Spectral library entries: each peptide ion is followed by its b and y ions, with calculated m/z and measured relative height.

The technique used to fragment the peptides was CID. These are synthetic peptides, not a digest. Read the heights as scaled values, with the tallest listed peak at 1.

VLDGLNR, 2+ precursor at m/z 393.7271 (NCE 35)
BEGIN PEAKS
175.119 = 0.03 y1
213.160 = 0.34 b2
289.162 = 0.04 y2
328.187 = 0.07 b3
344.193 = 0.02 y6++
385.208 = 0.07 b4
402.246 = 0.02 y3
459.267 = 0.11 y4
498.292 = 0.02 b5
574.294 = 1.00 y5
612.335 = 0.02 b6
687.378 = 0.06 y6
END PEAKS

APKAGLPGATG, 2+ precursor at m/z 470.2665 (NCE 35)
BEGIN PEAKS
169.097 = 0.03 b2
177.087 = 0.21 y2
297.192 = 0.09 b3
346.708 = 0.03 b8++
368.229 = 0.11 b4
382.227 = 0.18 b9++
402.198 = 0.91 y5
425.251 = 0.09 b5
432.751 = 0.49 b10++
434.748 = 0.28 y10++
515.282 = 0.04 y6
538.335 = 1.00 b6
572.304 = 0.01 y7
635.388 = 0.05 b7
643.341 = 0.07 y8
692.409 = 0.05 b8
763.446 = 0.48 b9
771.436 = 0.08 y9
END PEAKS

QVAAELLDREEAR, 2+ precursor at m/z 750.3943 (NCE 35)
BEGIN PEAKS
246.156 = 0.39 y2
375.199 = 0.13 y3
501.272 = 0.22 y8++
504.241 = 0.26 y4
601.312 = 0.09 y10++
636.831 = 0.09 y11++
660.342 = 1.00 y5
686.365 = 0.13 y12++
840.446 = 0.30 b8
1001.537 = 0.09 y8
1125.590 = 0.13 b10
1254.632 = 0.70 b11
1325.670 = 0.17 b12
END PEAKS

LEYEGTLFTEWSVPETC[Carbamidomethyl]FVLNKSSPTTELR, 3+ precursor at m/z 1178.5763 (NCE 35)
BEGIN PEAKS
406.197 = 0.01 b3
509.780 = 0.02 y9++
518.293 = 0.03 y4
535.240 = 0.02 b4
566.801 = 0.01 y10++
592.261 = 0.01 b5
623.344 = 0.04 y11++
672.878 = 0.01 y12++
693.309 = 0.03 b6
716.394 = 0.08 y6
746.412 = 0.04 y13++
803.426 = 0.07 y7
806.393 = 0.07 b7
826.427 = 0.05 y14++
876.951 = 0.05 y15++
890.458 = 0.07 y8
941.472 = 0.05 y16++
953.461 = 0.10 b8
989.999 = 0.88 y17++
1018.553 = 0.09 y9
1039.533 = 0.42 y18++
1054.509 = 0.06 b9
1083.049 = 0.60 y19++
1132.596 = 0.12 y10
1240.610 = 0.36 y21++
1245.680 = 0.07 y11
1291.134 = 0.70 y22++
1322.636 = 0.02 b22++
1344.748 = 0.02 y12
1364.668 = 1.00 y23++
1369.631 = 0.11 b11
1421.210 = 0.22 y24++
1456.663 = 0.04 b12
1458.194 = 0.05 b25++
1471.734 = 0.10 y25++
1491.817 = 0.08 y13
1500.245 = 0.31 y26++
1508.718 = 0.02 b26++
1555.731 = 0.08 b13
1564.766 = 0.09 y27++
1623.763 = 0.02 b28++
1646.298 = 0.06 y28++
1680.305 = 0.02 b29++
1752.895 = 0.02 y15
1882.875 = 0.01 b16
1978.990 = 0.03 y17
END PEAKS

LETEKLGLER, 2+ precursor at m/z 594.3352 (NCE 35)
BEGIN PEAKS
175.119 = 0.04 y1
243.134 = 0.15 b2
304.162 = 0.04 y2
344.182 = 0.06 b3
358.227 = 0.10 y6++
417.246 = 0.06 y3
422.748 = 0.02 y7++
473.224 = 1.00 b4
474.267 = 0.71 y4
537.793 = 0.20 y9++
587.351 = 0.64 y5
601.319 = 0.03 b5
714.403 = 0.22 b6
715.446 = 0.46 y6
771.425 = 0.05 b7
844.489 = 0.20 y7
884.509 = 0.02 b8
945.536 = 0.39 y8
1013.551 = 0.08 b9
1074.579 = 0.01 y9
END PEAKS

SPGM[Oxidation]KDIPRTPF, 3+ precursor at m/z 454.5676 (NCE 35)
BEGIN PEAKS
166.086 = 0.15 y1
185.092 = 0.03 b2
263.139 = 0.03 y2
309.174 = 0.53 y5++
316.639 = 0.10 b6++
364.187 = 0.10 y3
365.716 = 0.02 y6++
373.181 = 0.44 b7++
389.149 = 0.02 b4
421.707 = 0.03 b8++
499.758 = 0.03 b9++
517.244 = 0.03 b5
520.288 = 0.04 y4
550.282 = 0.10 b10++
560.795 = 0.04 y9++
589.305 = 0.29 y10++
598.808 = 0.30 b11++
617.341 = 1.00 y5
632.271 = 0.16 b6
637.832 = 0.05 y11++
730.425 = 0.01 y6
745.355 = 0.14 b7
END PEAKS

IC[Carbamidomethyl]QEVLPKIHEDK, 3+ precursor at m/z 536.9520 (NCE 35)
BEGIN PEAKS
262.140 = 0.08 y2
274.122 = 0.14 b2
385.214 = 0.01 y6++
391.182 = 0.02 y3
402.181 = 0.02 b3
433.740 = 0.12 y7++
484.765 = 0.06 b8++
490.282 = 0.07 y8++
528.241 = 0.33 y4
531.223 = 0.11 b4
604.338 = 0.13 y10++
609.837 = 0.02 b10++
630.292 = 0.07 b5
641.325 = 0.02 y5
668.367 = 1.00 y11++
674.358 = 0.22 b11++
731.872 = 0.09 b12++
743.376 = 0.03 b6
748.382 = 0.81 y12++
866.473 = 0.07 y7
END PEAKS

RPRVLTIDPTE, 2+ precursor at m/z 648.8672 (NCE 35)
BEGIN PEAKS
254.161 = 0.01 b2
346.161 = 0.04 y3
476.290 = 1.00 b8++
575.341 = 0.02 b10++
951.573 = 0.05 b8
1043.573 = 0.02 y9
END PEAKS

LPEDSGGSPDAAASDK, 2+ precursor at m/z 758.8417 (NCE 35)
BEGIN PEAKS
262.140 = 0.02 y2
340.187 = 0.03 b3
349.172 = 0.07 y3
420.209 = 0.08 y4
455.214 = 0.10 b4
491.246 = 0.07 y5
542.246 = 0.08 b5
562.283 = 0.22 y6
599.267 = 0.01 b6
656.289 = 0.02 b7
677.310 = 0.02 y7
702.300 = 1.00 y15++
743.321 = 0.10 b8
774.363 = 0.42 y8
861.395 = 0.13 y9
918.416 = 0.14 y10
955.400 = 0.13 b10
975.438 = 0.38 y11
1026.438 = 0.03 b11
1062.470 = 0.30 y12
1097.475 = 0.05 b12
1168.512 = 0.05 b13
1177.497 = 0.20 y13
1255.544 = 0.02 b14
1306.539 = 0.15 y14
1370.571 = 0.05 b15
1403.592 = 0.01 y15
END PEAKS

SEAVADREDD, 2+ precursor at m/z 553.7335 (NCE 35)
BEGIN PEAKS
217.082 = 0.26 b2
249.072 = 0.05 y2
288.119 = 0.41 b3
360.643 = 0.05 y6++
378.114 = 0.02 y3
387.187 = 0.29 b4
445.696 = 0.08 y8++
458.225 = 0.11 b5
487.215 = 0.37 b9++
534.215 = 0.06 y4
573.251 = 0.03 b6
649.242 = 0.33 y5
720.279 = 1.00 y6
729.353 = 0.06 b7
819.348 = 0.28 y7
858.395 = 0.14 b8
890.385 = 0.50 y8
973.422 = 0.03 b9
END PEAKS

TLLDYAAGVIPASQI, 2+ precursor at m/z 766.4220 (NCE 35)
BEGIN PEAKS
347.193 = 0.05 y3
443.250 = 0.02 b4
515.282 = 0.83 y5
606.313 = 0.03 b5
628.366 = 1.00 y6
677.350 = 0.08 b6
727.435 = 0.02 y7
748.388 = 0.14 b7
784.456 = 0.06 y8
805.409 = 0.01 b8
855.493 = 0.09 y9
904.477 = 0.92 b9
926.531 = 0.04 y10
1017.562 = 0.75 b10
1089.594 = 0.02 y11
1185.651 = 0.06 b12
1204.621 = 0.01 y12
1272.683 = 0.01 b13
END PEAKS

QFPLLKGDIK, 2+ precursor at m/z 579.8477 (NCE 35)
BEGIN PEAKS
260.197 = 0.67 y2
276.134 = 0.13 b2
432.245 = 0.07 y4
442.284 = 0.20 y8++
560.340 = 0.07 y5
883.561 = 1.00 y8
899.499 = 0.53 b8
1012.583 = 0.07 b9
END PEAKS

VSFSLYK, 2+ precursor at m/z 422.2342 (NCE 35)
BEGIN PEAKS
147.113 = 0.02 y1
187.108 = 0.33 b2
310.176 = 0.04 y2
329.184 = 0.04 y5++
510.292 = 0.12 y4
657.361 = 1.00 y5
697.356 = 0.02 b6
744.393 = 0.38 y6
END PEAKS